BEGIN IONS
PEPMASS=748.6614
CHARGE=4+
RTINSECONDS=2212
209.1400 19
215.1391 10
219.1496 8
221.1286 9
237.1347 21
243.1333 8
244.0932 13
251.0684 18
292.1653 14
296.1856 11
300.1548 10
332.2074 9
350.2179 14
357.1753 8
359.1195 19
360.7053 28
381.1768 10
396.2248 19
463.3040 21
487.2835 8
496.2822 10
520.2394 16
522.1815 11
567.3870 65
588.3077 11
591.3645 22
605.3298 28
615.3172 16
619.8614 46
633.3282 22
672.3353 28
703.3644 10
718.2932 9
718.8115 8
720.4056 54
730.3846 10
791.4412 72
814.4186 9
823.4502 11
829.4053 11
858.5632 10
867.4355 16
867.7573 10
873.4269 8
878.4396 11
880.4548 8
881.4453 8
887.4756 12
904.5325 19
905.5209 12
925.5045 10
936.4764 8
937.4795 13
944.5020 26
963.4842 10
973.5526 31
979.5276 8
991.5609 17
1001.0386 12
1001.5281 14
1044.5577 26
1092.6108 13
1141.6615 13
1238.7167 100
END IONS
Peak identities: y5 567.3870; y10 1141.6615; y11 1238.7167; y11(2+) 619.8614; y15(2+) 887.4756; y16(2+) 944.5020; y17(2+) 1001.0386; y18(2+) 1044.5577; b2 237.1347; b3 350.2179; b4 463.3040; b5 591.3645; b5(2+) 296.1856; b6 720.4056; b6(2+) 360.7053; b7 791.4412; b7(2+) 396.2248; b8 904.5325; b9 991.5609; b9(2+) 496.2822; b3-H2O 332.2074; b18-NH3(2+) 1001.5281; a2 209.1400; internal NE 244.0932; internal YK 292.1653; internal LNE 357.1753; internal NED 359.1195; internal PPAD 381.1768; internal NEDY 522.1815; internal PPADYK 672.3353
Best match: HVLIQEALSLNEDYKPPADYKPPIIK (0.99)
Calculated monoisotopic mass: 2990.6117 Da
Precursor mass error: +1.6 ppm
Intensity explained: 65%
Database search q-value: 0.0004
Precursor neutral mass: 2990.616 Da
Order taken from the database: H1-V2, E12-K15, P17-K21, P22-K26

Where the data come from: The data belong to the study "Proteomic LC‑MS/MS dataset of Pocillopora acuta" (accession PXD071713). The specimen is from Pocillopora acuta. Sample details: material: whole larvae (pool of 10); time: planula larva. Digestion protease: trypsin. Setup: Q Exactive HF, HCD.